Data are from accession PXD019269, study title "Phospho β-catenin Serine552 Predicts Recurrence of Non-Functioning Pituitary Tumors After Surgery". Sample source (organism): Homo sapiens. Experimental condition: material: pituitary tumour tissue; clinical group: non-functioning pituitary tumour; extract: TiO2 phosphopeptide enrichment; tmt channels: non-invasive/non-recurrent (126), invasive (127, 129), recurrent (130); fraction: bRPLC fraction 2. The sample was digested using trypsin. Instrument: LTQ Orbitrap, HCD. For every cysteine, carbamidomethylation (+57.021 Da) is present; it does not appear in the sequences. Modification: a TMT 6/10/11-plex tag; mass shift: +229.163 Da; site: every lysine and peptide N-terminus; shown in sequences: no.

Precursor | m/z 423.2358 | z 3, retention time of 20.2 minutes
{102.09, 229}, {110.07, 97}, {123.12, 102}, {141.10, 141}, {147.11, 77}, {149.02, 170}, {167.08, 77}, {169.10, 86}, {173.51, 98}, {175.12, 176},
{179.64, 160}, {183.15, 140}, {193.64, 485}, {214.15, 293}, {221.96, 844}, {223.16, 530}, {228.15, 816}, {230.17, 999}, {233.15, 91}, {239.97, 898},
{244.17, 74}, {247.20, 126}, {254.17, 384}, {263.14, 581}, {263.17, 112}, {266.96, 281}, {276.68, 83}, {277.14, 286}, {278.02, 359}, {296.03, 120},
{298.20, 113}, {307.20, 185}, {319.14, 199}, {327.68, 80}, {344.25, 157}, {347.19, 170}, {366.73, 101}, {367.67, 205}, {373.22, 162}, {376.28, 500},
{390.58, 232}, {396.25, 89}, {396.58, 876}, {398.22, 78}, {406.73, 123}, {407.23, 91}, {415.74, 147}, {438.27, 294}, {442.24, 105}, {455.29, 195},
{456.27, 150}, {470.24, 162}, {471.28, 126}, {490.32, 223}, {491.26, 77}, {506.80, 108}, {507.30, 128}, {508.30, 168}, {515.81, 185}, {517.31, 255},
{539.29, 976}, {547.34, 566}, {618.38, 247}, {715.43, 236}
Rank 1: RS[+79.9663]PAGNK - near certain, 99%
Mods: phosphorylation on S2
Molecular formula: C45[13C]8H93N14[15N]2O17P
Calculated mass: 1266.6851 Da
Bond coverage: 6 of 6
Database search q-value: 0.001
Taxon: Homo sapiens
Observed mass: 1266.686 Da
Identified fragments:
{102.09, 229} none, {110.07, 97} none, {123.12, 102} none, {141.10, 141} none, {147.11, 77} none, {149.02, 170} none, {167.08, 77} none, {169.10, 86} none, {173.51, 98} none, {175.12, 176} none,
{179.64, 160} none, {183.15, 140} none, {193.64, 485} b1(2+), {214.15, 293} none, {221.96, 844} none, {223.16, 530} none, {228.15, 816} b2-H3PO4(2+), {230.17, 999} tag ion, {233.15, 91} none, {239.97, 898} none,
{244.17, 74} none, {247.20, 126} none, {254.17, 384} none, {263.14, 581} none, {263.17, 112} none, {266.96, 281} none, {276.68, 83} b3-H3PO4(2+), {277.14, 286} b2(2+), {278.02, 359} none, {296.03, 120} none,
{298.20, 113} none, {307.20, 185} none, {319.14, 199} none, {327.68, 80} none, {344.25, 157} none, {347.19, 170} none, {366.73, 101} none, {367.67, 205} none, {373.22, 162} none, {376.28, 500} y1,
{390.58, 232} parent-H3PO4(3+), {396.25, 89} none, {396.58, 876} none, {398.22, 78} none, {406.73, 123} none, {407.23, 91} none, {415.74, 147} none, {438.27, 294} none, {442.24, 105} none, {455.29, 195} b2-H3PO4,
{456.27, 150} none, {470.24, 162} none, {471.28, 126} none, {490.32, 223} y2, {491.26, 77} none, {506.80, 108} none, {507.30, 128} none, {508.30, 168} none, {515.81, 185} none, {517.31, 255} none,
{539.29, 976} none, {547.34, 566} y3, {618.38, 247} y4, {715.43, 236} y5